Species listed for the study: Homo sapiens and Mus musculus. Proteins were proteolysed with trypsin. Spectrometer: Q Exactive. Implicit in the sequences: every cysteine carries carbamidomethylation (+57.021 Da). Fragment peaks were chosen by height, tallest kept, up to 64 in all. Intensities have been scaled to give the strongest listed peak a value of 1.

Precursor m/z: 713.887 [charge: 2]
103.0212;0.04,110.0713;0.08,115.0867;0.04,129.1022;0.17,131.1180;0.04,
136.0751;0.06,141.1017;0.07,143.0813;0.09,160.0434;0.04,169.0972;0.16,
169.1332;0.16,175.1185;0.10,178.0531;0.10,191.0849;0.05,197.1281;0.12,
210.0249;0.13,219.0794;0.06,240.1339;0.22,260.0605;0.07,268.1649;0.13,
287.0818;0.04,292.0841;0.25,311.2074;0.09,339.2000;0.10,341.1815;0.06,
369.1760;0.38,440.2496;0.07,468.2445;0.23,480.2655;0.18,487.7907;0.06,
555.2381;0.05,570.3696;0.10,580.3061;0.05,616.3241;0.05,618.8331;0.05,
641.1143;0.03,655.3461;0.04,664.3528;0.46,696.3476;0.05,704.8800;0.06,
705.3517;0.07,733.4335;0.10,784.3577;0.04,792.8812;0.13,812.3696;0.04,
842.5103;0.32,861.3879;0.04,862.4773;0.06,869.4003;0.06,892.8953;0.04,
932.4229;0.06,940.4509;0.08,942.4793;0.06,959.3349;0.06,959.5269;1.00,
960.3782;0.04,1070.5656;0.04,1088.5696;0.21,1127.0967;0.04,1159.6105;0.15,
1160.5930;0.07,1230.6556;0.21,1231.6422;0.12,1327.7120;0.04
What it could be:
#1 VPAAEPEYPKGIR | 99%
Modifications: none
Theoretical neutral mass: 1425.7616 Da
Intensity explained: 63%
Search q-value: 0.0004
From protein: Adenylate kinase 2, mitochondrial (AK2, P54819)
Residues the ladder does not order: P9-I12
Peak annotations:
- 115.0867: int(AA-CO)
- 136.0751: immonium Y
- 141.1017: int(PA-CO)
- 143.0813: int(AA)
- 169.0972: int(PA)
- 169.1332: a2
- 175.1185: y1
- 197.1281: b2
- 240.1339: int(PAA)
- 268.1649: b3
- 311.2074: a4
- 339.2000: b4
- 369.1760: int(PAAE)
- 440.2496: a5
- 468.2445: b5
- 480.2655: y8++
- 570.3696: y5
- 580.3061: y10++
- 655.3461: y12-H2O++
- 664.3528: y12++
- 704.8800: p-H2O++
- 733.4335: y6
- 862.4773: y7
- 959.5269: y8
- 1070.5656: y9-H2O
- 1088.5696: y9
- 1159.6105: y10
- 1230.6556: y11